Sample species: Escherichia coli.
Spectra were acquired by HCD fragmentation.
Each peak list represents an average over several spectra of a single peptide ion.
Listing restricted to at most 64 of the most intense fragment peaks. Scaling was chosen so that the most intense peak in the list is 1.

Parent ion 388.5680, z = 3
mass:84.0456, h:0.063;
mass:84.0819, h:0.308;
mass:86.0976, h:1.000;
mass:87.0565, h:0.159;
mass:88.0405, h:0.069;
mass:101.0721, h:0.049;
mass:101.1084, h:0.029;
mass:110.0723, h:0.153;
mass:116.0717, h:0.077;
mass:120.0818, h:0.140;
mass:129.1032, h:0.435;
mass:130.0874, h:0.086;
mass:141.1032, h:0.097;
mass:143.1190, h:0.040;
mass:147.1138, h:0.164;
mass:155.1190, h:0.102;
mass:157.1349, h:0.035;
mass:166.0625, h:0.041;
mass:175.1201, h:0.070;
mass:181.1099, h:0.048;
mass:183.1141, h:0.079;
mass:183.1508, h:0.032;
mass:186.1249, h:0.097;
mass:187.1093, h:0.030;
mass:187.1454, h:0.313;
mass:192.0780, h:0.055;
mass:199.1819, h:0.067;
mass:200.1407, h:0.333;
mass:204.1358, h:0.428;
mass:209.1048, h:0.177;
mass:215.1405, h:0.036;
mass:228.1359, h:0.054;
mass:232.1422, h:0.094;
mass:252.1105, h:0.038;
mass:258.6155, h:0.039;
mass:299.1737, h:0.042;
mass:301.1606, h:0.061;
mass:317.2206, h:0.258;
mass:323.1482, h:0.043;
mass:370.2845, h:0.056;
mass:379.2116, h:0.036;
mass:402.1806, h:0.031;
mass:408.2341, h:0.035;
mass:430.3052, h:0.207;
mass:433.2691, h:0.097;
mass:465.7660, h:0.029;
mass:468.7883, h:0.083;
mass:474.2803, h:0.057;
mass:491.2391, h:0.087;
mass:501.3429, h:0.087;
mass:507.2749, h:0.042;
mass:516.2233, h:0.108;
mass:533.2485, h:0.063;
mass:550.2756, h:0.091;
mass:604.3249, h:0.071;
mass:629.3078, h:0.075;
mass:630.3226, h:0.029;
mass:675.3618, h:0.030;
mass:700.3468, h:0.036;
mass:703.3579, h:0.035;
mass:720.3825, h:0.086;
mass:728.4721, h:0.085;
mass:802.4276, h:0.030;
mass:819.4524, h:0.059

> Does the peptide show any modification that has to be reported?
None.

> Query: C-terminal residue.
K (lysine).

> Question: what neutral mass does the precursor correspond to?
Neutral mass = 3 × (m/z − 1.00728) = 1162.682 Da.

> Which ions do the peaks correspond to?
147.1138 y1; 204.1358 y2; 317.2206 y3; 430.3052 y4; 501.3429 y5; 728.4721 y7; 433.2691 y8^2+; 468.7883 y9^2+; 228.1359 b2; 299.1737 b3; 550.2756 b5; 129.1032 y1-H2O; 130.0874 y1-NH3; 186.1249 y2-H2O; 187.1093 y2-NH3; 533.2485 b5-NH3; 87.0565 a1; 200.1407 a2; 181.1099 internal-AH-CO; 209.1048 internal-AH; 252.1105 internal-HN; 323.1482 internal-AHN; 84.0819 imm(K-NH3); 86.0976 imm(L/I); 101.1084 imm(K); 110.0723 imm(H)

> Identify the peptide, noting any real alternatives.
  NIAHNLALLGK (near certain, 99%)

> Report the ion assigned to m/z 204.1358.
m/z: 204.1358 | Ion: y2 | Description: the last 2 residues (GK), charge 1+